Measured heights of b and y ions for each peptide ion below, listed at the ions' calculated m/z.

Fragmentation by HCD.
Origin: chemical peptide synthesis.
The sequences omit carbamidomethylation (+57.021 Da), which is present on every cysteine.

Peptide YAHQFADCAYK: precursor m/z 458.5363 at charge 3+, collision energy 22
> mz[147.113]=19 <y1>
> mz[235.108]=6 <b2>
> mz[271.126]=7 <y4(2+)>
> mz[324.150]=12 <b5(2+)>
> mz[328.639]=8 <y5(2+)>
> mz[359.669]=18 <b6(2+)>
> mz[364.158]=6 <y6(2+)>
> mz[372.167]=14 <b3>
> mz[381.213]=19 <y3>
> mz[417.182]=23 <b7(2+)>
> mz[500.225]=10 <b4>
> mz[541.244]=28 <y4>
> mz[570.251]=18 <y9(2+)>
> mz[605.769]=66 <y10(2+)>
> mz[647.294]=26 <b5>
> mz[656.271]=100 <y5>
> mz[727.308]=31 <y6>
> mz[833.358]=5 <b7>
> mz[874.376]=7 <y7>
> mz[1064.425]=7 <b9>

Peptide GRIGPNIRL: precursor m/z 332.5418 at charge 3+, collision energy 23
> mz[132.102]=2 <y1>
> mz[192.621]=2 <b4(2+)>
> mz[201.147]=1 <y3(2+)>
> mz[214.130]=13 <b2>
> mz[241.148]=11 <b5(2+)>
> mz[288.203]=22 <y2>
> mz[306.695]=10 <y5(2+)>
> mz[327.214]=7 <b3>
> mz[335.206]=1 <y6(2+)>
> mz[354.711]=1 <b7(2+)>
> mz[384.235]=100 <b4>
> mz[391.748]=1 <y7(2+)>
> mz[401.287]=47 <y3>
> mz[432.762]=3 <b8(2+)>
> mz[469.798]=1 <y8(2+)>
> mz[481.288]=3 <b5>
> mz[515.330]=35 <y4>
> mz[612.383]=4 <y5>
> mz[669.404]=1 <y6>
> mz[708.415]=1 <b7>

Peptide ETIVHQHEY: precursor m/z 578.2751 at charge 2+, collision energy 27
> mz[182.081]=10 <y1>
> mz[231.098]=30 <b2>
> mz[311.124]=12 <y2>
> mz[344.182]=27 <b3>
> mz[357.154]=18 <y5(2+)>
> mz[406.688]=21 <y6(2+)>
> mz[423.217]=26 <b7(2+)>
> mz[443.250]=6 <b4>
> mz[448.183]=30 <y3>
> mz[463.230]=38 <y7(2+)>
> mz[487.738]=88 <b8(2+)>
> mz[513.754]=30 <y8(2+)>
> mz[576.241]=26 <y4>
> mz[580.309]=15 <b5>
> mz[708.367]=12 <b6>
> mz[713.300]=100 <y5>
> mz[812.369]=65 <y6>
> mz[845.426]=28 <b7>
> mz[925.453]=36 <y7>
> mz[974.469]=6 <b8>
> mz[1026.500]=3 <y8>

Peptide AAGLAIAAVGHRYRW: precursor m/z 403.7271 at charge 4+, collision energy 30
> mz[143.081]=10 <b2>
> mz[200.103]=14 <b3>
> mz[205.097]=7 <y1>
> mz[313.187]=20 <b4>
> mz[325.175]=2 <y7(3+)>
> mz[348.854]=1 <y8(3+)>
> mz[361.198]=1 <y2>
> mz[384.224]=18 <b5>
> mz[409.214]=2 <y5(2+)>
> mz[410.228]=2 <y10(3+)>
> mz[437.725]=15 <y6(2+)>
> mz[487.259]=26 <y7(2+)>
> mz[497.308]=4 <b6>
> mz[522.778]=55 <y8(2+)>
> mz[524.262]=3 <y3>
> mz[558.297]=100 <y9(2+)>
> mz[568.345]=1 <b7>
> mz[614.839]=26 <y10(2+)>
> mz[650.357]=42 <y11(2+)>
> mz[706.899]=2 <y12(2+)>
> mz[735.410]=2 <y13(2+)>

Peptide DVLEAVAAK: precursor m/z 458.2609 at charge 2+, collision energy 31
> mz[147.113]=11 <y1>
> mz[215.103]=44 <b2>
> mz[218.150]=9 <y2>
> mz[289.187]=20 <y3>
> mz[328.187]=5 <b3>
> mz[351.213]=9 <y7(2+)>
> mz[388.255]=7 <y4>
> mz[459.293]=34 <y5>
> mz[588.335]=52 <y6>
> mz[701.419]=100 <y7>